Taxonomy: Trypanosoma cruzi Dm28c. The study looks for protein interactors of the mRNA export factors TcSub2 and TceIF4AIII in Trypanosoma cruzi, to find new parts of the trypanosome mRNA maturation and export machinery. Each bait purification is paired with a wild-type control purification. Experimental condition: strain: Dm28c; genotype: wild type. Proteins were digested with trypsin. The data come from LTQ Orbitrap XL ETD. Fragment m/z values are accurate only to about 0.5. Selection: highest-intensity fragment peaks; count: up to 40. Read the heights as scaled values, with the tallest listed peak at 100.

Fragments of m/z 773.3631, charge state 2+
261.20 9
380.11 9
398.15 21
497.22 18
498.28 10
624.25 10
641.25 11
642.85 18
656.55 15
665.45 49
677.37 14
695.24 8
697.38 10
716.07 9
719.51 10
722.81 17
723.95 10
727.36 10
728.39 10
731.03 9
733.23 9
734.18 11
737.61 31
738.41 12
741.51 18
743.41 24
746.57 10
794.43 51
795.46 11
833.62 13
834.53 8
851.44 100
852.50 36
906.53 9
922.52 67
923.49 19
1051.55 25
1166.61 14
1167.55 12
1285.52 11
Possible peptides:
* SEYDEAGPSIVHNK, near certain
Mods: none
Molecular formula: C66H100N18O25
Precursor error: +0.6 ppm
Share of listed intensity explained: 64%
Cleavages seen: 10 of 13
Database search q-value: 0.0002
Neutral mass: 1544.712 Da
Peak assignments: 261.20 y2; 398.15 y3; 497.22 y4; 697.38 y6; 794.43 y7; 851.44 y8; 922.52 y9; 1051.55 y10; 1166.61 y11; 665.45 y12²⁺; 380.11 b3; 624.25 b5; 695.24 b6; 1285.52 b12; 734.18 b7-H2O; 795.46 y7 iso1; 852.50 y8 iso1; 923.49 y9 iso1; 1167.55 y11 iso1